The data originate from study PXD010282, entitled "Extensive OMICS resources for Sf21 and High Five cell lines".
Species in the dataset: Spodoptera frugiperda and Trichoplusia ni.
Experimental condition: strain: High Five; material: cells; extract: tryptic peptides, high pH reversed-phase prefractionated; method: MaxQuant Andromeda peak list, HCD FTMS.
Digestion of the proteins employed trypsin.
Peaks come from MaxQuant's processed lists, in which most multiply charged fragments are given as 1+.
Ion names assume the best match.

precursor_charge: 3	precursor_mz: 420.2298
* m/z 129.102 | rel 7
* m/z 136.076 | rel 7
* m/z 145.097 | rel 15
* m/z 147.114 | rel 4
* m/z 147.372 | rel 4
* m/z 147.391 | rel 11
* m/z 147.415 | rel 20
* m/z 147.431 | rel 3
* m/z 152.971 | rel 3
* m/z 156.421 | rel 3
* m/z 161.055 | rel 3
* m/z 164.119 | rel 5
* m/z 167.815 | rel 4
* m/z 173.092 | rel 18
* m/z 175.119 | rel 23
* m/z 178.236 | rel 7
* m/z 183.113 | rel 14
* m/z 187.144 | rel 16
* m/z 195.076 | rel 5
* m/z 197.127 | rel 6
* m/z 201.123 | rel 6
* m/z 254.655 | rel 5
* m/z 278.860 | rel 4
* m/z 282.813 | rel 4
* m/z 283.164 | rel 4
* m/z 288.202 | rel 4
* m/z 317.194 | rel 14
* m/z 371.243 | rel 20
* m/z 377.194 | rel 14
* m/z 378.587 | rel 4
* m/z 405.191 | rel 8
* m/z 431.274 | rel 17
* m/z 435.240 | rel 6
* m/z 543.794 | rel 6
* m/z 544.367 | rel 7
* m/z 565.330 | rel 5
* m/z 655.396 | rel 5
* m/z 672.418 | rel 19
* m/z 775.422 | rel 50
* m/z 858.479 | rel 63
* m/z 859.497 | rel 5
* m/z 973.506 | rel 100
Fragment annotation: 175.119 (y1 +R), 431.274 (y3 +QK), 544.367 (y4 +I), 672.418 (y5 +Q), 858.479 (y7 +GE), 973.506 (y8 +D), 543.794 (y9^2 +I), 173.092 (b2 +AT), 655.396 (y5-17), 145.097 (a2)
Best hit: ATIDGEQIQKR
How sure: 99%
Alternative assignments: none in contention
Mods: none; Chemical formula: C52H91N17O19; Calculated mass: 1257.6677 Da; Precursor mass error: -0.1 ppm; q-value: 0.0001; Protein: Spectrin beta chain, non-erythrocytic 1 isoform X1 (LOC113507246, A0A7E5WZP3); Protein's organism: Trichoplusia ni; Residues the ladder does not order: A1-T2, G5-E6, Q9-K10